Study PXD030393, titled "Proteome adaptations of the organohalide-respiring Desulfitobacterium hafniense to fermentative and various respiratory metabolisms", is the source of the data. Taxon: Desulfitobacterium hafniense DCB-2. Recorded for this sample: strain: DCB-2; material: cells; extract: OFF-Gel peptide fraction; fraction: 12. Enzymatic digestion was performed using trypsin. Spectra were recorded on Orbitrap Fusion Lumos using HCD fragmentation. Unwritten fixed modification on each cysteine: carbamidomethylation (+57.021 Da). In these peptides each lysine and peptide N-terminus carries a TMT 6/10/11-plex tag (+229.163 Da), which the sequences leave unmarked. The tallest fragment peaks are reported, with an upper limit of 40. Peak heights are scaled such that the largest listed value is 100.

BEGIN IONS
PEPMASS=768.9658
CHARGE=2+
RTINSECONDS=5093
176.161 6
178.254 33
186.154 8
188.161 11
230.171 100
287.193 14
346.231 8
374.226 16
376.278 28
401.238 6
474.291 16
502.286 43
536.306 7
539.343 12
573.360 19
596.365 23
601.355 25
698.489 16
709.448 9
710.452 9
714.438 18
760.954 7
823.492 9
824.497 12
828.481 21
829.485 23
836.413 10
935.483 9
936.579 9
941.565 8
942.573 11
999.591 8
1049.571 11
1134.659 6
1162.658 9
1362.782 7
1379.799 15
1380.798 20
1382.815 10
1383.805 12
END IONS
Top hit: GSQVLNLGYK 0.99
PTMs: only the fixed ones | Explained intensity: 59% | Cleavages seen: 9 of 9 | Order not shown by the fragments: none
Peak assignments: cleaved tag (230.171); b1+ (287.193); a2+ (346.231); b2+ (374.226); y1+ (376.278); a3+ (474.291); b3+ (502.286); y2+ (539.343); a4+ (573.360); y3+ (596.365); b4+ (601.355); y4+ (709.448); b5+ (714.438); y5+ (823.492); b6+ (828.481); y6+ (936.579); b7+ (941.565)